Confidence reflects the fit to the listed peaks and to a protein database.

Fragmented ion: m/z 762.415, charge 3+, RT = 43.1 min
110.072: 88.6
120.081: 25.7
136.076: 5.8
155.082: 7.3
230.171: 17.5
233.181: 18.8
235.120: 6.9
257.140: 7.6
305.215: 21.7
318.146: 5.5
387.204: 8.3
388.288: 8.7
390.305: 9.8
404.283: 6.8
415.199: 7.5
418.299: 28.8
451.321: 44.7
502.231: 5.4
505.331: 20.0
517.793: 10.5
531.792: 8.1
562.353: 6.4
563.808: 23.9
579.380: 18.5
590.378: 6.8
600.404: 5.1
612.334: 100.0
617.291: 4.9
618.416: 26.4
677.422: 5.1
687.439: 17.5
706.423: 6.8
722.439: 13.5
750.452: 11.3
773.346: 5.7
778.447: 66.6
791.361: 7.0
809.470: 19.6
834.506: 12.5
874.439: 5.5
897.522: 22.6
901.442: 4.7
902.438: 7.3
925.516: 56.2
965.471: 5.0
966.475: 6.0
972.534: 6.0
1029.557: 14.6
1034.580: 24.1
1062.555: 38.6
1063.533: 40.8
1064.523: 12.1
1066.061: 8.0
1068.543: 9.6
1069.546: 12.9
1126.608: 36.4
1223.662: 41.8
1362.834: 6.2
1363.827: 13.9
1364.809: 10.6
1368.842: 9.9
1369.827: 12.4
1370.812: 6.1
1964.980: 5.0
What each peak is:
451.321,y1 +K(tmtpro)
579.380,y2 +Q
722.439,y3 +E(me)
809.470,y4 +S
972.534,y5 +Y
1029.557,y6 +G
1126.608,y7 +P
563.808,y7²⁺
1223.662,y8 +P
612.334,y8²⁺
418.299,b1 +(tmtpro)-L
505.331,b2 +S
618.416,b3 +L
778.447,b4 +C(cam)
925.516,b5 +F
531.792,b6²⁺ +H
562.353,y2-NH3
600.404,b3-H2O
390.305,a1
750.452,a4
897.522,a5
155.082,int. PG
235.120,int. HP
318.146,int. PGY
415.199,int. PPGY
502.231,int. PPGYS
110.072,H immonium
120.081,F immonium
136.076,Y immonium
305.215,intact tag
Candidate peptides: {"(tmtpro)-LSLC(cam)FHPPGYSE(me)QK(tmtpro)": "probable"}
Mods: a TMTpro tag on the N-terminus, carbamidomethylation on C4, methylation on E12 and a TMTpro tag on K14 | Theoretical neutral mass: 2284.2171 Da | Intensity explained: 66% | Bonds covered: 13 of 13 | From protein: Guanine nucleotide-binding protein-like 1 (GNL1, P36915) | Location: 514-527 | Order not shown by the fragments: none

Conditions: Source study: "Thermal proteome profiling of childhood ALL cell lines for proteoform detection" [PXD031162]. The sample was prepared from Homo sapiens. Experimental condition: material: cells; health: childhood B cell precursor acute lymphoblastic leukemia; extract: soluble protein after heat treatment; fraction: 57. Enzyme used for proteolysis: trypsin. These are HCD spectra acquired on Q Exactive HF.